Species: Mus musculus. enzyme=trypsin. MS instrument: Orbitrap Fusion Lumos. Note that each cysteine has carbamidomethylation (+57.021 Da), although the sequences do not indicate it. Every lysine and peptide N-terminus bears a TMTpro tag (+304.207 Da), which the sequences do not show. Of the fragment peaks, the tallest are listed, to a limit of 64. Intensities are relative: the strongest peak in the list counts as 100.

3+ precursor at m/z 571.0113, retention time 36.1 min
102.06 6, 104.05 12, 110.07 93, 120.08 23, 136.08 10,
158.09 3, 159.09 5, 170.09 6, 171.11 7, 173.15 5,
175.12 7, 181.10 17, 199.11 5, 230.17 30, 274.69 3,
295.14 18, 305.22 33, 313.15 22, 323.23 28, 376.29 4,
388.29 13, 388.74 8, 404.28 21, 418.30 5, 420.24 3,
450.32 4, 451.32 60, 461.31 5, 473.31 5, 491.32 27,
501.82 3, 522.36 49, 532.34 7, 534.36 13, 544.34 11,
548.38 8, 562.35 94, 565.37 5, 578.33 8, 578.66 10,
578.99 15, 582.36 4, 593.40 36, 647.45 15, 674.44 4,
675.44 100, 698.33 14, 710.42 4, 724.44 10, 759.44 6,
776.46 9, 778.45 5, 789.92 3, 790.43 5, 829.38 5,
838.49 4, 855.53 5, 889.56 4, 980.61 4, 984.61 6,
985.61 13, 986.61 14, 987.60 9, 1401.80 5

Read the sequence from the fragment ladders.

The neutral mass is 1710.012 Da for the 3+ precursor at m/z 571.0113.

The y series goes from the C-terminus, and its starting value is water plus a proton (19.018):
y1 451.32: +432.30 = K(+304.21)
y2 522.36: +71.04 = A
y3 593.40: +71.04 = A
y4 724.44: +131.04 = M
y5 838.49: +114.05 = N
From the final y ion to the whole peptide (MH+): 872.53 = an unresolved gap

Starting from a proton (1.007), the b series reads from the N-terminus:
b1 404.28: +403.27 = V with the terminal +304.21
b2 491.32: +87.04 = S
b3 562.35: +71.03 = A
b4 675.44: +113.09 = L/I
b? 987.60: +312.16 = an unresolved gap

Joining the ladders at b 675.44 and y 838.49: 198.10 = a gap, perhaps P + T

So far the sequence reads VSAL{198.10}NMAAK, with masses in place of the unread parts. Mass does not tell L from I, so L stands for either.

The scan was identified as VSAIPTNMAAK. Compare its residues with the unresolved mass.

Gap 198.10 -> PT (198.100)
Calculated mass 1710.000 Da; observed 1710.012 Da.

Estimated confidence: 0.99
Ion assignments:
104.05 immonium M
171.11 internal PT-CO
181.10 internal PT-H2O
199.11 internal PT
295.14 internal PTN-H2O
305.22 tag ion
313.15 internal PTN
376.29 a1
404.28 b1
451.32 y1
473.31 b2-H2O
491.32 b2
522.36 y2
534.36 a3
544.34 b3-H2O
562.35 b3
593.40 y3
647.45 a4
675.44 b4
724.44 y4
838.49 y5
855.53 b6-H2O
987.60 b7